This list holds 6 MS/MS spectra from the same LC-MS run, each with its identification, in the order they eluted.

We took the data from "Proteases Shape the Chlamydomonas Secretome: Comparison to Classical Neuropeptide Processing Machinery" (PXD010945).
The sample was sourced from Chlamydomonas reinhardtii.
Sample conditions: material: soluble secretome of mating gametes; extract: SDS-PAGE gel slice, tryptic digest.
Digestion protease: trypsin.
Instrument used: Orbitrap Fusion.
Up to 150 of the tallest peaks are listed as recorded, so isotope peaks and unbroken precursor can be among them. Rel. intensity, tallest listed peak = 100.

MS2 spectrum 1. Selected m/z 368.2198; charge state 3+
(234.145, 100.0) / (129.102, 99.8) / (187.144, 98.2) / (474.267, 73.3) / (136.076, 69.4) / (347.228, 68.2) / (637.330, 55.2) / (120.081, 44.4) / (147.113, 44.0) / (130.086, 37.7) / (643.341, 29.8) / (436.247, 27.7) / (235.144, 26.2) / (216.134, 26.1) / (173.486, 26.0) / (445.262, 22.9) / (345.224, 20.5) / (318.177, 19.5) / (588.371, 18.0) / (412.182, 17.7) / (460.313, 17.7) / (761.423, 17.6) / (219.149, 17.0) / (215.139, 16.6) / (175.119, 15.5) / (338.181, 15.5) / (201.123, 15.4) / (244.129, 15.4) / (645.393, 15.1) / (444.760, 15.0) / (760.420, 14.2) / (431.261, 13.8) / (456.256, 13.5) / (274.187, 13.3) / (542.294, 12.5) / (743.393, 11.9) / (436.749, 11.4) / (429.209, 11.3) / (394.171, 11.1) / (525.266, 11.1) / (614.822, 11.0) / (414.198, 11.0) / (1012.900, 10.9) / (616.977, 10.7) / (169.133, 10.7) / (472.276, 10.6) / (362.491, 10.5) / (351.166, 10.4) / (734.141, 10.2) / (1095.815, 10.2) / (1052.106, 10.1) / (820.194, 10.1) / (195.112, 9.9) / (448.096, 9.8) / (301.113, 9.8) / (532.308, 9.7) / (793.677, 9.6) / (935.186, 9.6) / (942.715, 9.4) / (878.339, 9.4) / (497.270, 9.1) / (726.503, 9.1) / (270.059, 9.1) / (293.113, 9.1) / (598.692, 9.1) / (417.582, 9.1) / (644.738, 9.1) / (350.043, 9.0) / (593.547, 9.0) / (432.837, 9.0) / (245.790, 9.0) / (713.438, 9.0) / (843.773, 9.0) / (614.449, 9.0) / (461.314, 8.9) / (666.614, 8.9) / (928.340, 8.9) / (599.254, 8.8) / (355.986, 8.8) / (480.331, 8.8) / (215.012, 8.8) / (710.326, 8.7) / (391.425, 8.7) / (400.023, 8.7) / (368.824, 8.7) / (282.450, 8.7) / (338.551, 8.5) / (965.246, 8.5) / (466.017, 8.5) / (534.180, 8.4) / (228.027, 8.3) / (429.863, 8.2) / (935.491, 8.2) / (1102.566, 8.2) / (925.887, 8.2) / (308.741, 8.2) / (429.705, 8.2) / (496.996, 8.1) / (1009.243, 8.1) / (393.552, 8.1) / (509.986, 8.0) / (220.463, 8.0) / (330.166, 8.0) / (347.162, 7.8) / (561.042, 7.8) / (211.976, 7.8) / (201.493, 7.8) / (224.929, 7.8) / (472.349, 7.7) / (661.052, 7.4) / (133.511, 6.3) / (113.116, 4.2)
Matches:
1) TLKDGQIISK, 0.99
Organism: Chlamydomonas reinhardtii
Peak labels: 129.102 -> y1-H2O+, 130.086 -> y1-NH3+, 147.113 -> y1+, 187.144 -> a2+, 215.139 -> b2+, 216.134 -> y2-H2O+, 234.145 -> y2+, 301.113 -> int DGQ, 347.228 -> y3+, 414.198 -> int DGQI, 429.209 -> int KDGQ, 436.247 -> y8-NH3++, 436.749 -> y8-NH3++ isotope, 444.760 -> y8++, 460.313 -> y4+, 461.314 -> y4+ isotope, 497.270 -> b5-H2O+, 588.371 -> y5+, 643.341 -> b6+, 645.393 -> y6+, 743.393 -> y7-NH3+, 760.420 -> y7+

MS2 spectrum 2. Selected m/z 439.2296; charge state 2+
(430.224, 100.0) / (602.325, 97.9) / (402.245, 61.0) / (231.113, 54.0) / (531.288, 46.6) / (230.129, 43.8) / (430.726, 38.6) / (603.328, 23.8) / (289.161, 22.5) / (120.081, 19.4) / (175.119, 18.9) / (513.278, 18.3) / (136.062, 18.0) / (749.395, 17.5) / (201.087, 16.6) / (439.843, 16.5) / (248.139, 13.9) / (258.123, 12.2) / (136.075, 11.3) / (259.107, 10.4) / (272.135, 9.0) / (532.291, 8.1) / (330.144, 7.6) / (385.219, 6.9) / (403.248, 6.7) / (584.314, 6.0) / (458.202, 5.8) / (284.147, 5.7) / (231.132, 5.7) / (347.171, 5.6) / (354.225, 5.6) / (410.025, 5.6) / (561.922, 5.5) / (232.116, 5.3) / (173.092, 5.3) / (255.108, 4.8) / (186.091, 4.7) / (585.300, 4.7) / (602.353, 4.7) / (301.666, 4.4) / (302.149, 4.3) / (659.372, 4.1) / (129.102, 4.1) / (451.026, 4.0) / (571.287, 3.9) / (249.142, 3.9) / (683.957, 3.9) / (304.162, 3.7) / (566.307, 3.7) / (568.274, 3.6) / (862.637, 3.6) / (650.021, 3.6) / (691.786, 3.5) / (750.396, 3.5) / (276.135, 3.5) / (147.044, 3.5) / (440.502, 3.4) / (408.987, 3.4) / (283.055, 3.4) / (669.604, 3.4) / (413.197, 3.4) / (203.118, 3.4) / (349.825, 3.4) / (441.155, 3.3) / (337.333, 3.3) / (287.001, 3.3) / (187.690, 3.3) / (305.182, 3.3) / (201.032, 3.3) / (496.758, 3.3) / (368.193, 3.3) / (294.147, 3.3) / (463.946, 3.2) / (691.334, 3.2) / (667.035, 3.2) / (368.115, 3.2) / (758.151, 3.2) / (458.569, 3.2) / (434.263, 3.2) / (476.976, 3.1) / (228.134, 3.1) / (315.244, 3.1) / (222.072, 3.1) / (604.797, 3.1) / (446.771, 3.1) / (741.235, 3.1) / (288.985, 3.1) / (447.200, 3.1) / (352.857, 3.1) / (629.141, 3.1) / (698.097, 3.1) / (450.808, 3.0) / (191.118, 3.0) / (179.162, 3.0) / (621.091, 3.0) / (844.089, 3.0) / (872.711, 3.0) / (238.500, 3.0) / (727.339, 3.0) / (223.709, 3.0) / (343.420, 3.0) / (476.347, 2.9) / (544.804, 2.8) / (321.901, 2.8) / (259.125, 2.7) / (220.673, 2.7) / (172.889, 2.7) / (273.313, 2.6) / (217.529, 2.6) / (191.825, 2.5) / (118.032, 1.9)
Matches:
1) QFAELNR, 0.99
Organism: Chlamydomonas reinhardtii
Peak labels: 120.081 -> F immonium, 173.092 -> int AE-CO, 175.119 -> y1+, 201.087 -> int AE, 228.134 -> int LN, 248.139 -> a2+, 249.142 -> a2+ isotope, 258.123 -> b2-H2O+, 259.107 -> b2-NH3+, 259.125 -> b2-H2O+ isotope, 272.135 -> y2-NH3+, 276.135 -> b2+, 289.161 -> y2+, 301.666 -> y5++, 330.144 -> b3-NH3+, 347.171 -> b3+, 385.219 -> y3-NH3+, 402.245 -> y3+, 403.248 -> y3+ isotope, 430.224 -> p-H2O++, 430.726 -> p-H2O++ isotope, 458.202 -> b4-H2O+, 513.278 -> y4-H2O+, 531.288 -> y4+, 532.291 -> y4+ isotope, 571.287 -> b5-H2O+, 584.314 -> y5-H2O+, 585.300 -> y5-NH3+, 602.325 -> y5+, 603.328 -> y5+ isotope, 749.395 -> y6+, 750.396 -> y6+ isotope

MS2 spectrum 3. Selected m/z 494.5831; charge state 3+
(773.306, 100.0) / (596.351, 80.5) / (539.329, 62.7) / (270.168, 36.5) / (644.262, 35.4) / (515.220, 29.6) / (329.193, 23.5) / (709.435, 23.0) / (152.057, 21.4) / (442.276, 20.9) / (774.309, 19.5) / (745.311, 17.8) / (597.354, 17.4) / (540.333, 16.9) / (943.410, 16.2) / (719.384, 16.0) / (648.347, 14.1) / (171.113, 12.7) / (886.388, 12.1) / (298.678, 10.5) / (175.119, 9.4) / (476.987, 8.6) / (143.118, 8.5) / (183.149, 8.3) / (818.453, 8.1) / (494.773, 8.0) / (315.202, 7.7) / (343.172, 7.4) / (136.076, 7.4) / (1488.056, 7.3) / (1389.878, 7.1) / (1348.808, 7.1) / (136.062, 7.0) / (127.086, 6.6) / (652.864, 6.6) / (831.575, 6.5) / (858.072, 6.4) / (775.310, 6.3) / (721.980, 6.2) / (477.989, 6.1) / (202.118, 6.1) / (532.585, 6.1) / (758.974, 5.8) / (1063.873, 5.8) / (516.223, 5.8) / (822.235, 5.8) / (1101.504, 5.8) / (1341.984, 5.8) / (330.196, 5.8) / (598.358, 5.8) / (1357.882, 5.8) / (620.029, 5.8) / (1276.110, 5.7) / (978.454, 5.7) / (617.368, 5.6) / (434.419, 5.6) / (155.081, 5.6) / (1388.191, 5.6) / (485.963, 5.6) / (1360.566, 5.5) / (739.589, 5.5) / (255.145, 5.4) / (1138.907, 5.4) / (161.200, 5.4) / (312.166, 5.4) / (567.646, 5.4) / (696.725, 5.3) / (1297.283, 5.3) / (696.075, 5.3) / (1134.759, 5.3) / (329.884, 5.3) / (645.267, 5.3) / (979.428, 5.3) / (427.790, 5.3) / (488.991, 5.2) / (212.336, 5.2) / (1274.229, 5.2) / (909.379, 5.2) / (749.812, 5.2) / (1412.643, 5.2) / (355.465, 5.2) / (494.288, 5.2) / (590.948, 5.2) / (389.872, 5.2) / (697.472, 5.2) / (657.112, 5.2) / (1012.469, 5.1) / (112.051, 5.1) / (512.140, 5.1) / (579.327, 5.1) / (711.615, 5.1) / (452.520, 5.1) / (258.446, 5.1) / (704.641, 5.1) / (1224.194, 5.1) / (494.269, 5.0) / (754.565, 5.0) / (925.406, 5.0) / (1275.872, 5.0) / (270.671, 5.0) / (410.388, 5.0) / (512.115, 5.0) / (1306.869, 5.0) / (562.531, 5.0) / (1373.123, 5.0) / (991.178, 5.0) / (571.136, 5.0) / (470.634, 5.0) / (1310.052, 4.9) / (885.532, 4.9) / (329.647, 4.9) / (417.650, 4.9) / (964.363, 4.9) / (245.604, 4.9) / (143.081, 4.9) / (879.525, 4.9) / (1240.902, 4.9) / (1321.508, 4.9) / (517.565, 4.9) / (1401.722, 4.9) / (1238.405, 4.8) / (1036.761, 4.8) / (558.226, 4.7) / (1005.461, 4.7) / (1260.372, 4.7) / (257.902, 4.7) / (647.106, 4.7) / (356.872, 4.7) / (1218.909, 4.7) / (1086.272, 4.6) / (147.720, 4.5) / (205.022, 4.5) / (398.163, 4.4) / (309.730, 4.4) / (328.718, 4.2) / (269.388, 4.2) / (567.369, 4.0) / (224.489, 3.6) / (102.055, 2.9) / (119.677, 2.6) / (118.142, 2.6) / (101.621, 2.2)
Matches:
1) RADGDEELGPLGPR, 0.99
Organism: Chlamydomonas reinhardtii
Peak labels: 102.055 -> E immonium, 127.086 -> int GP-CO, 143.118 -> int LG-CO, 155.081 -> int GP, 171.113 -> int LG, 175.119 -> y1+, 255.145 -> y2-NH3+, 270.168 -> y5++, 270.671 -> y5++ isotope, 298.678 -> y6++, 312.166 -> y3-NH3+, 329.193 -> y3+, 330.196 -> y3+ isotope, 343.172 -> b3+, 442.276 -> y4+, 515.220 -> b5+, 516.223 -> b5+ isotope, 539.329 -> y5+, 540.333 -> y5+ isotope, 579.327 -> y6-NH3+, 596.351 -> y6+, 597.354 -> y6+ isotope, 598.358 -> y6+ 2nd isotope, 644.262 -> b6+, 645.267 -> b6+ isotope, 709.435 -> y7+, 745.311 -> a7+, 773.306 -> b7+, 774.309 -> b7+ isotope, 775.310 -> b7+ 2nd isotope, 886.388 -> b8+, 925.406 -> b9-H2O+, 943.410 -> b9+

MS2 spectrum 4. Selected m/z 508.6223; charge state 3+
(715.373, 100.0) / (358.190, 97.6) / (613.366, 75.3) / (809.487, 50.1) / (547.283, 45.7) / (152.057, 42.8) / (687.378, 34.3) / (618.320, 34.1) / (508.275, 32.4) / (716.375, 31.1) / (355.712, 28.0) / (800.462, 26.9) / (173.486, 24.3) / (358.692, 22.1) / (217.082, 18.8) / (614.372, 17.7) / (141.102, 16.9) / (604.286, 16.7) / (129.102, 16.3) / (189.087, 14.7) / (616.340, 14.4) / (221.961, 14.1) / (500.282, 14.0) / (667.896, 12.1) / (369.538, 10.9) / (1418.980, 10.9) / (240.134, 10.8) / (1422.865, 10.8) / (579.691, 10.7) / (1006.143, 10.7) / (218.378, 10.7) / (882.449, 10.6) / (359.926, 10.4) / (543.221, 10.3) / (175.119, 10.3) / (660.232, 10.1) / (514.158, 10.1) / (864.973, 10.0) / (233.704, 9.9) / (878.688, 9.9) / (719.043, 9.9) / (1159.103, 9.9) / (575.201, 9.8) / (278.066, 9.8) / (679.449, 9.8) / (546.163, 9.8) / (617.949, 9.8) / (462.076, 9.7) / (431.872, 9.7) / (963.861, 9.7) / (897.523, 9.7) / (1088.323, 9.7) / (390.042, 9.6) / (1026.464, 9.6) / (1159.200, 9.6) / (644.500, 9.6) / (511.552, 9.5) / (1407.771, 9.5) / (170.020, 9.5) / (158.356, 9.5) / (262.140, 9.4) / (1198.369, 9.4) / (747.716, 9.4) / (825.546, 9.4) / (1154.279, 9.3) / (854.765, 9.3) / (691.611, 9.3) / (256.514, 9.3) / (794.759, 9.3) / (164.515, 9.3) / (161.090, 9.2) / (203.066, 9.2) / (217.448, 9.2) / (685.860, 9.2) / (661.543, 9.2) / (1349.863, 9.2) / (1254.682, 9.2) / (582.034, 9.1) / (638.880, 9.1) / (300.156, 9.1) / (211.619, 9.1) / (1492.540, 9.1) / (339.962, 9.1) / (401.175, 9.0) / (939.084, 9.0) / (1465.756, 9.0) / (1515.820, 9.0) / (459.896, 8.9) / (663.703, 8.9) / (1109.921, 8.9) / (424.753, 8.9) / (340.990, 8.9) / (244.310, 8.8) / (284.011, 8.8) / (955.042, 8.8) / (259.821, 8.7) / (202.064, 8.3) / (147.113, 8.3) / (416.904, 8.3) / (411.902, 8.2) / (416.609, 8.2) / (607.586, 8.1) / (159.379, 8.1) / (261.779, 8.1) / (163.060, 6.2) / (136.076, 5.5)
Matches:
1) KSGINLPVPAGGSQAK, 0.90
Organism: Chlamydomonas reinhardtii
Peak labels: 129.102 -> y1-H2O+, 147.113 -> y1+, 355.712 -> b7++, 358.190 -> y8++, 358.692 -> y8++ isotope, 500.282 -> b5+, 547.283 -> y6+, 613.366 -> b6+, 614.372 -> b6+ isotope, 618.320 -> y7+, 715.373 -> y8+, 716.375 -> y8+ isotope, 809.487 -> b8+

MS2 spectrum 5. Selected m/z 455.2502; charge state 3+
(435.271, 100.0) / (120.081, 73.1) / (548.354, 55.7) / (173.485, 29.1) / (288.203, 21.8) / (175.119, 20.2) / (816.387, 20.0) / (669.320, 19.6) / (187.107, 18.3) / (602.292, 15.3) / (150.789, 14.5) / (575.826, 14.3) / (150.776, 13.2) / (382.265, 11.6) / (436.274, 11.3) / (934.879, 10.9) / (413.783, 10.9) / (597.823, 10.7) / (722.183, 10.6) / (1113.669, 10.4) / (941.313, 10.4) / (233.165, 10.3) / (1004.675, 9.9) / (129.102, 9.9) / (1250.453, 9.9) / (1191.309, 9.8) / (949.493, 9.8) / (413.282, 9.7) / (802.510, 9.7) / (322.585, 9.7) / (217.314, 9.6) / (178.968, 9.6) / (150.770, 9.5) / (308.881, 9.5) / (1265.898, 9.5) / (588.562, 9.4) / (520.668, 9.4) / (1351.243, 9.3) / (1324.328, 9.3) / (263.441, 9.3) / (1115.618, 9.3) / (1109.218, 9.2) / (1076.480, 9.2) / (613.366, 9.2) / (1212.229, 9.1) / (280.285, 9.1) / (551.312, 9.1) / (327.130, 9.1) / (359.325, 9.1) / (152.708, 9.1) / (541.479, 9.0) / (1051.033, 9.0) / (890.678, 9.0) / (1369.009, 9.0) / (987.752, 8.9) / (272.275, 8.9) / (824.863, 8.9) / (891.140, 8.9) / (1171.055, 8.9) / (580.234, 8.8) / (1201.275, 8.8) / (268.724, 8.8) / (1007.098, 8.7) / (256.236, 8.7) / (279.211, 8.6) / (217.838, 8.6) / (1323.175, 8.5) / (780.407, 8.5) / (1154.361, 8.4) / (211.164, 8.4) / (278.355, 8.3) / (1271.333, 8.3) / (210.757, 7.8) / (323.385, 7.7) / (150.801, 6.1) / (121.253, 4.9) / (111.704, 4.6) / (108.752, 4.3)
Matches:
1) DVKPDNFLFLR, 0.99
Organism: Chlamydomonas reinhardtii
Peak labels: 120.081 -> F immonium, 175.119 -> y1+, 187.107 -> a2+, 288.203 -> y2+, 327.130 -> int PDN, 435.271 -> y3+, 436.274 -> y3+ isotope, 548.354 -> y4+, 669.320 -> b6+, 816.387 -> b7+

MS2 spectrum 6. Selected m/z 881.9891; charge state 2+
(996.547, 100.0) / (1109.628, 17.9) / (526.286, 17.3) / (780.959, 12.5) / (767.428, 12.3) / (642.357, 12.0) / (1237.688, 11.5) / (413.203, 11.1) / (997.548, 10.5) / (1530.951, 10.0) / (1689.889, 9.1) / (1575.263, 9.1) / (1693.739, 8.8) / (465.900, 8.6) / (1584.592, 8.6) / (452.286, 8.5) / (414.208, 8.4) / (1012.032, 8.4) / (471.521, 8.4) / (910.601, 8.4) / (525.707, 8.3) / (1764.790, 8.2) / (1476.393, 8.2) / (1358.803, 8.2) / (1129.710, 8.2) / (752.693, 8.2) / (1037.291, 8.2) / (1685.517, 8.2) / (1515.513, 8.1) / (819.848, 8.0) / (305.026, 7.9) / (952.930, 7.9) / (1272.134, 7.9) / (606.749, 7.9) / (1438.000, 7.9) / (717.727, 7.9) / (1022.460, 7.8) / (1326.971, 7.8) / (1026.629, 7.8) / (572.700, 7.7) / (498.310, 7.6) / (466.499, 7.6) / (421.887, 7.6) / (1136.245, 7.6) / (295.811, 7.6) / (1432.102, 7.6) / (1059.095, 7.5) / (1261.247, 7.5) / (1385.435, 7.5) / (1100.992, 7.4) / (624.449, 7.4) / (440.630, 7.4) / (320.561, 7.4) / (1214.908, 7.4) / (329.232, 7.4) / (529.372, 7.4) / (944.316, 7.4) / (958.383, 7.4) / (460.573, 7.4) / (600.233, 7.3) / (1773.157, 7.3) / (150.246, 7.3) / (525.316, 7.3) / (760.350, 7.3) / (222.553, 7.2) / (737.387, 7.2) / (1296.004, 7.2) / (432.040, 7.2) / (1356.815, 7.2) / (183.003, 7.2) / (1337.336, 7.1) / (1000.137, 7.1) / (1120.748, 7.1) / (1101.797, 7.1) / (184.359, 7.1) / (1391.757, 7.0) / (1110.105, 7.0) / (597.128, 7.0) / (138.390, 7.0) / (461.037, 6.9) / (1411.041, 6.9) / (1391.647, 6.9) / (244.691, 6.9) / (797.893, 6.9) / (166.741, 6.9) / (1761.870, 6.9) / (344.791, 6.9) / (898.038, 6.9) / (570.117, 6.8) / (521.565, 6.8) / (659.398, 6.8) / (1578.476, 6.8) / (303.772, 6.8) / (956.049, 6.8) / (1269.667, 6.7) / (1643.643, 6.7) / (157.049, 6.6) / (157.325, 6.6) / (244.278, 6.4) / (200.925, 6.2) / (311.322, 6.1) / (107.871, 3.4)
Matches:
1) DSPLLQLPGVTPEVAAR, 0.90
Organism: Chlamydomonas reinhardtii
Peak labels: 413.203 -> b4+, 452.286 -> int PLLQ, 526.286 -> b5+, 642.357 -> y6+, 767.428 -> b7+, 780.959 -> y15++, 996.547 -> y10+, 997.548 -> y10+ isotope, 1109.628 -> y11+, 1237.688 -> y12+